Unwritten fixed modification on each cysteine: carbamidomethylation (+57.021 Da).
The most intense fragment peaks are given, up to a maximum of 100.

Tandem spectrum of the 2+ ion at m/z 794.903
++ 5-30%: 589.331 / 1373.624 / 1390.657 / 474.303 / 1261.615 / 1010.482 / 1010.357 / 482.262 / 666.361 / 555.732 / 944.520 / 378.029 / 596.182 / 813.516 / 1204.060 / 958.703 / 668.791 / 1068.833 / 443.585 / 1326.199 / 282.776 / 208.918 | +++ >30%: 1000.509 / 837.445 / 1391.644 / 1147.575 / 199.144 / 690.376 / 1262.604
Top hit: VVENFYFTDVISR (confidence 99%)
Mods: none
Calculated mass: 1587.7933 Da
Matched intensity: 59%
Backbone bonds with an ion: 8 of 12
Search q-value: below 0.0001
From protein: NADH-ubiquinone oxidoreductase 78 kDa subunit, mitochondrial (CTHT_0005960, G0RYA1)
Position in protein: 699-711
Protein's organism: Chaetomium thermophilum
Observed mass: 1587.791 Da
Assigned peaks:
199.144  b2
474.303  y4
589.331  y5
690.376  y6
837.445  y7
1000.509  y8
1147.575  y9
1261.615  y10
1373.624  y11-NH3
1390.657  y11

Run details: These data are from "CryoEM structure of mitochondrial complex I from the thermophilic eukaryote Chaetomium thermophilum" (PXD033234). The sample was sourced from Thermochaetoides thermophila. The sample: material: purified mitochondrial complex I. Proteins were cut into peptides with trypsin. Acquired on Orbitrap Fusion Lumos with HCD.